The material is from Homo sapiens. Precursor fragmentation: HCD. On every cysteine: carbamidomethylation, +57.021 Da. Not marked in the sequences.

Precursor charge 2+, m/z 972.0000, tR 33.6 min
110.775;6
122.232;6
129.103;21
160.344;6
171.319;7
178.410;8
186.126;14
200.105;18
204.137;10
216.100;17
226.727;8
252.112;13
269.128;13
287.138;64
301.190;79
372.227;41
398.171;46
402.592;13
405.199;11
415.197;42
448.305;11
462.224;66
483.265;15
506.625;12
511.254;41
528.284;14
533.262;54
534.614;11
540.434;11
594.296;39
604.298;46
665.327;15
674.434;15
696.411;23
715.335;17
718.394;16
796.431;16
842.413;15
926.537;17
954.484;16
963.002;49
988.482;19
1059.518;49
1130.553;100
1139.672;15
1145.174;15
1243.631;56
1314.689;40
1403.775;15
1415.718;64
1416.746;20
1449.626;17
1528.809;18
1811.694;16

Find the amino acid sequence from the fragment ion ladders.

Precursor m/z 972.0000, charge 2+, neutral mass 1941.985 Da.

y series, read from the C-terminus, starting from water plus a proton (19.018):
y? 405.199: +386.181 = a gap of unknown composition
y? 462.224: +57.025 = G
y? 533.262: +71.038 = A
y? 604.298: +71.036 = A
y? 988.482: +384.184 = a gap of unknown composition
y? 1059.518: +71.036 = A
y? 1130.553: +71.035 = A
y? 1243.631: +113.078 = L/I
y? 1415.718: +172.087 = possibly A + T
y? 1528.809: +113.091 = L/I
The gap from the last y ion to the whole peptide (MH+) is 414.18, which corresponds to a gap of unknown composition

b series from the N-terminal end, starting value H+ (1.007):
b2 216.100: +215.093 = possibly N + T, or Q + S
b3 287.138: +71.038 = A
b4 415.197: +128.059 = Q
b5 528.284: +113.087 = L/I

That gives [215.093]AQL[172.087]LAA[384.184]AAG[386.181]; these steps do not settle the rest. Leu and Ile weigh the same, so both are written L.

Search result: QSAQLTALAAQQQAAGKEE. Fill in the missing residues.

215.093 Da is QS, whose residues add up to 215.091.
172.087 Da is TA, whose residues add up to 172.085.
384.184 Da is QQQ, whose residues add up to 384.176.
386.181 Da is KEE, whose residues add up to 386.180.
Peptide mass: 1941.976 Da (calculated).

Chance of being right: 0.99
Annotation: 405.199 is y3; 462.224 is y4; 533.262 is y5; 604.298 is y6; 988.482 is y9; 1059.518 is y10; 1130.553 is y11; 1243.631 is y12; 1314.689 is y13; 1415.718 is y14; 1528.809 is y15; 216.100 is b2; 287.138 is b3; 415.197 is b4; 528.284 is b5; 715.335 is y7-NH3; 842.413 is y8-H2O; 269.128 is b3-H2O; 398.171 is b4-NH3; 511.254 is b5-NH3; 796.431 is b8-NH3; 963.002 is p-H2O²⁺; 186.126 is int GK; 200.105 is int AQ